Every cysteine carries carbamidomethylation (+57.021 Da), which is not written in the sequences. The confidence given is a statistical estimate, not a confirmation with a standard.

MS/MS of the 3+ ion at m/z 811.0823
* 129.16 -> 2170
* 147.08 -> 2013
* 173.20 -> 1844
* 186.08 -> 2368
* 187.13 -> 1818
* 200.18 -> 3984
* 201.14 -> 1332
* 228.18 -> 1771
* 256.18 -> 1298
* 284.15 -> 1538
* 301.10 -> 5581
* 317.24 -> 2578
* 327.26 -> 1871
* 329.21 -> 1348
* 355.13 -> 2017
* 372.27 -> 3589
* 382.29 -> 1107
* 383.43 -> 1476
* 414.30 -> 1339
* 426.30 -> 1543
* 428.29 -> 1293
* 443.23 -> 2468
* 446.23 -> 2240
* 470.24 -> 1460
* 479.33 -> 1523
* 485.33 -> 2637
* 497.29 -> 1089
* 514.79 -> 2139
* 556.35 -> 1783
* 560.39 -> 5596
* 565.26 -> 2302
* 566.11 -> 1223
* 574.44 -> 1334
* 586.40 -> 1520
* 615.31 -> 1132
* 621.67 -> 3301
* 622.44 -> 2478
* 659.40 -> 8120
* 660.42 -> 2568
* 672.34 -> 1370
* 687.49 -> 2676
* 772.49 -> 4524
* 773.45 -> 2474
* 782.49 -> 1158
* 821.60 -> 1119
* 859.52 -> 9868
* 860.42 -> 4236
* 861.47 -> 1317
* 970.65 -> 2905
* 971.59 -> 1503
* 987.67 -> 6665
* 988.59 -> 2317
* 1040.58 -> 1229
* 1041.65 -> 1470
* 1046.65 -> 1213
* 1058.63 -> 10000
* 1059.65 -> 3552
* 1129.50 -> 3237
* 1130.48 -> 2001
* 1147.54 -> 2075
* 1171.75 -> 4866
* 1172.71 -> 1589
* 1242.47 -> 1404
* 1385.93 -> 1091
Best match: ANDAAGDGTTTATLLAQSIVNEGLK - confident
PTMs: none; Molecular formula: C101H171N29O40; Calculated mass: 2430.2238 Da; Share of listed intensity explained: 71%; Backbone bonds with an ion: 18 of 24; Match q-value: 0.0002; Observed mass: 2430.225 Da
Ion assignments: y1-H2O+ at 129.16; y1+ at 147.08; b2+ at 186.08; b3-NH3+ at 284.15; b3+ at 301.10; y3+ at 317.24; b4-NH3+ at 355.13; b4+ at 372.27; y4-H2O+ at 428.29; b5+ at 443.23; y4+ at 446.23; b12-H2O++ at 514.79; y5+ at 560.39; b13-H2O++ at 565.26; b13++ at 574.44; y11++ at 586.40; b7+ at 615.31; y6+ at 659.40; y6+ isotope at 660.42; b8+ at 672.34; b15++ at 687.49; y7+ at 772.49; y7+ isotope at 773.45; y8+ at 859.52; y8+ isotope at 860.42; y9+ at 987.67; y9+ isotope at 988.59; y10-H2O+ at 1040.58; y10+ at 1058.63; y10+ isotope at 1059.65; b13-H2O+ at 1129.50; b13-H2O+ isotope at 1130.48; b13+ at 1147.54; y11+ at 1171.75; y11+ isotope at 1172.71; y13+ at 1385.93

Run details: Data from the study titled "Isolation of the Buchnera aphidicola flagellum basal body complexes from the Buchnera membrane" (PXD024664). organism=Buchnera aphidicola str. APS (Acyrthosiphon pisum). Buchnera cells isolated from pea aphids, lysed (lysozyme, EDTA, Triton, DNase), pH 10, 5000g spins, 30,000g pellet in TET buffer; SDS-PAGE bands excised; C18 nanoLC-MS/MS on Orbitrap Fusion, HCD; SEQUEST/Proteome Discoverer. Sample conditions: strain: APS (symbiont of Acyrthosiphon pisum); material: Buchnera cells isolated from pea aphids; host: Acyrthosiphon pisum line LSR1, 4th instar. The digest was prepared with trypsin. Acquired on Orbitrap Fusion. The fragment scans are low resolution (about ±0.5 m/z).